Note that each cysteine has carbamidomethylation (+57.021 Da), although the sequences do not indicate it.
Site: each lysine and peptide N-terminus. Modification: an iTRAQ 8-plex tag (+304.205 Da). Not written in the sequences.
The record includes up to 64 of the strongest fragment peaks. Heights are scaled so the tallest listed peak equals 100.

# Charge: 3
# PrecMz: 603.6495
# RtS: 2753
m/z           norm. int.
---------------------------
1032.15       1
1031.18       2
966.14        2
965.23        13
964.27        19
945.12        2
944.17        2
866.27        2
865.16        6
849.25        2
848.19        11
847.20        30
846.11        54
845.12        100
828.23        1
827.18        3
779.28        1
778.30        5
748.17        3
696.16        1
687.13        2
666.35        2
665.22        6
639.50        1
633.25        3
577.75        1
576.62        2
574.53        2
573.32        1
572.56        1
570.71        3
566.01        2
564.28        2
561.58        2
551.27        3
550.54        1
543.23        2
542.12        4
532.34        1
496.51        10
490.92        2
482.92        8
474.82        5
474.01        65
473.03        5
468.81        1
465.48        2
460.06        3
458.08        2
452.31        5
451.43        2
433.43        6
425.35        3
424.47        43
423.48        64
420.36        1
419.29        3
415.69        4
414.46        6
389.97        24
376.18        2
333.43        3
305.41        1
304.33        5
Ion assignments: {"b_4++": 389.97, "y_7++": 423.48, "b_1": 452.31, "b_6-H2O++": 474.01, "b_6++": 482.92, "b_2": 551.27, "y_5": 633.25, "b_3": 665.22, "b_3 13C": 666.35, "y_6": 748.17, "b_4": 778.30, "b_4 13C": 779.28, "y_7": 845.12, "y_7 13C": 846.11, "b_5": 865.16, "b_5 13C": 866.27, "b_6": 964.27, "b_6 13C": 965.23}
Best match: M(+15.99)VNLSVPDTIDER
Match confidence: firm
Alternative assignments: none in contention
Elemental formula: C69[13C]7H129N20[15N]O27S
Monoisotopic mass: 1807.9293 Da
Matched intensity: 66%
Cleavages seen: 8 of 12
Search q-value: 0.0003
Observed mass: 1807.927 Da

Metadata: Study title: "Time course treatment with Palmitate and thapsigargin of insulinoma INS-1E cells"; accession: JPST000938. The sample derives from Rattus rattus. Sample conditions: material: INS-1E insulinoma cells; strain: INS-1E. Protein digestion was performed with trypsin. Acquired on LTQ Orbitrap Velos with CID. MS2 resolution: low (0.5 m/z tolerance).